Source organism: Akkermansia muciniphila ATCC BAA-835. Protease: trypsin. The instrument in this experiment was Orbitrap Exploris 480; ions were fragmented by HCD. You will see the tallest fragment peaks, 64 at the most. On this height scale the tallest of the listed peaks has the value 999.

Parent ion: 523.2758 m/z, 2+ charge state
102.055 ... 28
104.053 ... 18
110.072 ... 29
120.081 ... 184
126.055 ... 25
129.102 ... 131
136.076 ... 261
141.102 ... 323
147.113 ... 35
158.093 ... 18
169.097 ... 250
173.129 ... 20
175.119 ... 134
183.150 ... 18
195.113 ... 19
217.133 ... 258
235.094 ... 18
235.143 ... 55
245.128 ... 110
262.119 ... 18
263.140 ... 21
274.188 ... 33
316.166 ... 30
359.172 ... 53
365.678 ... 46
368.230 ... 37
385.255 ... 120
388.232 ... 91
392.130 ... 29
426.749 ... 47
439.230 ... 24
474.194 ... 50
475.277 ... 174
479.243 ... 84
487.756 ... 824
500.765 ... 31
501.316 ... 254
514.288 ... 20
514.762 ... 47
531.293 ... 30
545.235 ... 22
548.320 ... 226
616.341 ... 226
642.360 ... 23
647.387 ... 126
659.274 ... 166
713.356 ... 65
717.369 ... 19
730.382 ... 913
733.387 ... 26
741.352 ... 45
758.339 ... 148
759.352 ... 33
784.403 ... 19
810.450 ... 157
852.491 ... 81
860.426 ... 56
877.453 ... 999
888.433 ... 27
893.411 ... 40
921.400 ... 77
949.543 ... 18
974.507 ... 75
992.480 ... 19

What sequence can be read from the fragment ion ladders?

The precursor ion at m/z 523.2758 carries charge 2+, so its neutral mass is 1044.537 Da.

y ions, from the C-terminus, starting at water plus a proton (19.018):
y1 175.119: +156.101 = R
y2 274.188: +99.069 = V
y3 388.232: +114.044 = N
y4 501.316: +113.084 = L/I
y5 616.341: +115.025 = D
y6 730.382: +114.041 = N
y7 877.453: +147.071 = F
y8 974.507: +97.054 = P
Last y ion to whole peptide (MH+): 71.04 = A

Beginning at a proton (1.007), read the b ions from the N-terminus:
b2 169.097: +168.090 = perhaps A + P (order unknown)
b3 316.166: +147.069 = F
b5 545.235: +229.069 = perhaps D + N (order unknown)

Matched to APFNDLNVR, 1044.535 Da calc. Caveat: nothing in these steps tells L from I.

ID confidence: 99%
Fragment matches: 120.081 is imm F, 141.102 is a2, 158.093 is y1-NH3, 169.097 is b2, 175.119 is y1, 217.133 is PF-CO internal, 245.128 is PF internal, 262.119 is FN internal, 274.188 is y2, 316.166 is b3, 359.172 is PFN internal, 388.232 is y3, 439.230 is y7++, 479.243 is y8-NH3++, 487.756 is y8++, 501.316 is y4, 514.762 is precursor-NH3++, 545.235 is b5, 616.341 is y5, 713.356 is y6-NH3, 730.382 is y6, 860.426 is y7-NH3, 877.453 is y7, 974.507 is y8
Probable second peptide in the scan: TDRDNGVYVYPLR [z=3] - 385.255 is y3, 548.320 is y4, 647.387 is y5, 659.274 is b6, 758.339 is b7, 810.450 is y6, 921.400 is b8